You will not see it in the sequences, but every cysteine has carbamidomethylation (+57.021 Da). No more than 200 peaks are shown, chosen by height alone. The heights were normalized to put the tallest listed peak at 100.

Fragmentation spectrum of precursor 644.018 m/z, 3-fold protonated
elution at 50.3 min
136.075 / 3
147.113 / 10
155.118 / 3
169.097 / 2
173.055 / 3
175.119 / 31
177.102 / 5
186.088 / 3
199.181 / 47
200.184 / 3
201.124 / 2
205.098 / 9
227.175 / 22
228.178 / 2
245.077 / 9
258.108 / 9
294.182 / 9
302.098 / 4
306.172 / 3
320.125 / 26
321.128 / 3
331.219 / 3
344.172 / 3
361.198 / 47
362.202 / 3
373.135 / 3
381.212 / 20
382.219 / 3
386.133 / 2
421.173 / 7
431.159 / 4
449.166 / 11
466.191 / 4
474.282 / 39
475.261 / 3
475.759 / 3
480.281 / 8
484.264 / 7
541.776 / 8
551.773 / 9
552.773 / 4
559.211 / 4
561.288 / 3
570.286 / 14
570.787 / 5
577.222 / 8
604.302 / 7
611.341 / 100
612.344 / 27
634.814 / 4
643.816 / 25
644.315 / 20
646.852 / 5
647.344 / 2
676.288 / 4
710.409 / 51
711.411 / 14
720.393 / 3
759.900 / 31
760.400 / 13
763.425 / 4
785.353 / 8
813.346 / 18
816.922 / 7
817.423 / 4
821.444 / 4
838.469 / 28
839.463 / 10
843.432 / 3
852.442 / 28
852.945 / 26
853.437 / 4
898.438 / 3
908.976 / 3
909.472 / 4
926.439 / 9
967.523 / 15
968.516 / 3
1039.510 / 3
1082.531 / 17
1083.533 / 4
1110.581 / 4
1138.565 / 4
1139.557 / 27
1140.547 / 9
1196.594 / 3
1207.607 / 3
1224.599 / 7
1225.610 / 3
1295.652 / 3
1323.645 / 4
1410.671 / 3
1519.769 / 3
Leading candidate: IIANPEGNRTTPSVVSFK (99%)
Molecular formula: C85H140N24O27 | Theoretical neutral mass: 1929.0320 Da | Cleavages seen: 10 of 17 | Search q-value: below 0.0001 | Observed mass: 1929.032 Da | Residues whose order the peaks leave open: P5-E6, G7-T11, P12-V14
Peak assignments: 147.113 [y1]; 199.181 [a2]; 200.184 [a2 13C]; 227.175 [b2]; 228.178 [b2 13C]; 294.182 [y2]; 381.212 [y3]; 382.219 [y3 13C]; 480.281 [y4]; 646.852 [y12 2+]; 759.900 [y14 2+]; 760.400 [y14 2+ 13C]; 763.425 [y7]; 816.922 [y15 2+]; 817.423 [y15 2+ 13C]; 843.432 [y16-H2O 2+]; 852.442 [y16 2+]; 852.945 [y16 2+ 13C]; 908.976 [y17 2+]; 909.472 [y17 2+ 13C]
Probably co-isolated: FGDEQVHIWR, 2+, precursor 643.82. Ions: 175.119 [y1]; 205.098 [b2]; 320.125 [b3]; 361.198 [y2]; 449.166 [b4]; 474.282 [y3]; 577.222 [b5]; 611.341 [y4]; 710.409 [y5]; 838.469 [y6]; 926.439 [b8]; 1082.531 [y8]; 1139.557 [y9]

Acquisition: The material is from Streptococcus mutans serotype C. Experimental condition: material: cytoplasmic membrane; medium: Terleckyj defined medium; genotype: sfp deletion. The digesting enzyme was trypsin. Mass spectrometer used: Q Exactive HF.